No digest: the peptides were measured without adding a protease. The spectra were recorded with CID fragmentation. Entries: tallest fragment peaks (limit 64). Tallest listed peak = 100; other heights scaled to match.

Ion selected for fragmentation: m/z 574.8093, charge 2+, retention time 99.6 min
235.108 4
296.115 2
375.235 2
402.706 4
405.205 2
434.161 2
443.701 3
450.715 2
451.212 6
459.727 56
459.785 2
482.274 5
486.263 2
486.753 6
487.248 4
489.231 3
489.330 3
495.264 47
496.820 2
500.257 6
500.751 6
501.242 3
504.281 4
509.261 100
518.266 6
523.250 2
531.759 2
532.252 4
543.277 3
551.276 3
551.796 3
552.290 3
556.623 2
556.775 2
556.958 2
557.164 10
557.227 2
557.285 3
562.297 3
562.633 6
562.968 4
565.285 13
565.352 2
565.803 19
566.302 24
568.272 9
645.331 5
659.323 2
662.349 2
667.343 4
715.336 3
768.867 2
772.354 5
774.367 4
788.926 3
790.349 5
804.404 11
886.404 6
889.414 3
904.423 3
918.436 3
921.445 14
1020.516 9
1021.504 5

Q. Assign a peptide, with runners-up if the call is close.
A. KVFEYHNVL
Confidence: confident

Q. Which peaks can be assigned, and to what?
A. 375.235 [b3], 402.706 [b6^2], 450.715 [b7-H2O^2], 451.212 [b7-NH3^2], 459.727 [b7^2], 482.274 [y4], 486.263 [b4-H2O], 487.248 [b4-NH3], 500.257 [b8-H2O^2], 500.751 [b8-NH3^2], 504.281 [b4], 509.261 [b8^2], 565.803 [precursor-H2O^2], 566.302 [precursor-NH3^2], 645.331 [y5], 667.343 [b5], 774.367 [y6], 804.404 [b6], 904.423 [y7-NH3], 918.436 [b7], 921.445 [y7], 1020.516 [y8]

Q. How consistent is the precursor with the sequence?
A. By calculation the m/z is 574.8086, which means an error of +1.3 ppm.

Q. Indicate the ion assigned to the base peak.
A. That peak, m/z 509.261, is b8^2: the first 8 residues (KVFEYHNV), charge 2+.

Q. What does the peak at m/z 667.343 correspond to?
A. m/z 667.343, ion b5, the first 5 residues (KVFEY), charge 1+.